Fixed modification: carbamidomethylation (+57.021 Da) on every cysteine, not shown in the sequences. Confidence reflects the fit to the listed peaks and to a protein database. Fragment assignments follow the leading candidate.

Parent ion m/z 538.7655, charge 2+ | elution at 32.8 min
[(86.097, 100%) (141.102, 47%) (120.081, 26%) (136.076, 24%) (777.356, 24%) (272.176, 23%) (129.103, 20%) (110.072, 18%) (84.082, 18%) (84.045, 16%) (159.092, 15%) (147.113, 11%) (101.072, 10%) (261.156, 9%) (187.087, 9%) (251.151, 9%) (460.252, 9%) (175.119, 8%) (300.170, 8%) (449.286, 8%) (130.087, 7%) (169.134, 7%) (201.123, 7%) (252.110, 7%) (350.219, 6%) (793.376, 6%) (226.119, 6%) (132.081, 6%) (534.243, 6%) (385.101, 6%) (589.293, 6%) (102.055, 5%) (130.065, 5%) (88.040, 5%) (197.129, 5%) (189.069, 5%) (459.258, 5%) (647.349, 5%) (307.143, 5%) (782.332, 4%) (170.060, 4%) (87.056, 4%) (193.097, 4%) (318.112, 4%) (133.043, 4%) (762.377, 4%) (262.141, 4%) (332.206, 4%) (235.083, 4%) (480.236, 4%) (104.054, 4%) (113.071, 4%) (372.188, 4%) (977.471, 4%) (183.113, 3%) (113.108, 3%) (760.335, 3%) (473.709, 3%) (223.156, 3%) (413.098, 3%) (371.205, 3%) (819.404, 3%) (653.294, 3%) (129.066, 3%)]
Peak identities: 147.113 is y1; 261.156 is y2; 460.252 is y4; 589.293 is y5; 777.356 is y7; 300.170 is b2; 129.103 is y1-18; 130.087 is y1-17; 371.205 is y3-18; 372.188 is y3-17; 760.335 is y7-17; 473.709 is y8-17^2; 272.176 is a2; 318.112 is internal GME; 84.045 is imm. E-18; 84.082 is imm. K-17; 86.097 is imm. L/I; 87.056 is imm. N; 101.072 is imm. Q; 102.055 is imm. E; 104.054 is imm. M; 159.092 is imm. W
Ranking:
  LWGMEAQNK, 99%
PTMs: none; Formula: C47H73N13O14S; Calculated mass: 1075.5121 Da; Error: +4.1 ppm; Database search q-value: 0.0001

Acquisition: Proteins were subjected to digestion with trypsin. The fragments were produced by HCD.